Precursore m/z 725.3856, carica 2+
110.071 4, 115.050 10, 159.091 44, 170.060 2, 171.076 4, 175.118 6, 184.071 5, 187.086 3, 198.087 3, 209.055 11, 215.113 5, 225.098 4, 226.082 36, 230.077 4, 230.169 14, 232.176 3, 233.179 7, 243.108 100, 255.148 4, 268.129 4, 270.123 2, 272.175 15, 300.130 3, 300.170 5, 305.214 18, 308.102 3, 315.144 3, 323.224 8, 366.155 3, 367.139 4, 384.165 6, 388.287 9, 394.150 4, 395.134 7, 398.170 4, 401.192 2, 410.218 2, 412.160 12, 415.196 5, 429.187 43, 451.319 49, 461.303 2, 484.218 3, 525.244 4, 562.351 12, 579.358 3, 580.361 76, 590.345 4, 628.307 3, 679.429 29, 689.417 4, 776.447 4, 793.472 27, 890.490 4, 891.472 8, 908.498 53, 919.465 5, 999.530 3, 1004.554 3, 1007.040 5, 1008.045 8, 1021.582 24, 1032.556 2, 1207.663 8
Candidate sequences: {"NQWIDNVEK(tmtpro)": "99%"}
Mass error: -1.2 ppm
Explained intensity: 77%
Cleavages seen: 7 of 8
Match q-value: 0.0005
From protein: Vinculin (VCL, P18206)
Protein's organism: Homo sapiens
Residues the ladder does not order: N1-Q2
Labelled peaks: 159.091 -> imm. W, 215.113 -> a2, 225.098 -> b2-H2O, 226.082 -> b2-NH3, 230.077 -> internal DN, 243.108 -> b2, 272.175 -> internal WI-CO, 300.170 -> internal WI, 305.214 -> tag ion, 315.144 -> internal QW, 401.192 -> a3, 412.160 -> b3-NH3, 415.196 -> internal WID, 429.187 -> b3, 451.319 -> y1, 525.244 -> b4-NH3, 562.351 -> y2-H2O, 580.361 -> y2, 679.429 -> y3, 776.447 -> y4-NH3, 793.472 -> y4, 890.490 -> y5-H2O, 891.472 -> y5-NH3, 908.498 -> y5, 1004.554 -> y6-NH3, 1021.582 -> y6, 1207.663 -> y7

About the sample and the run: The biological source of the sample is Homo sapiens. The sample was digested using trypsin. Fragmentation by HCD; spectra measured on Orbitrap Exploris 480.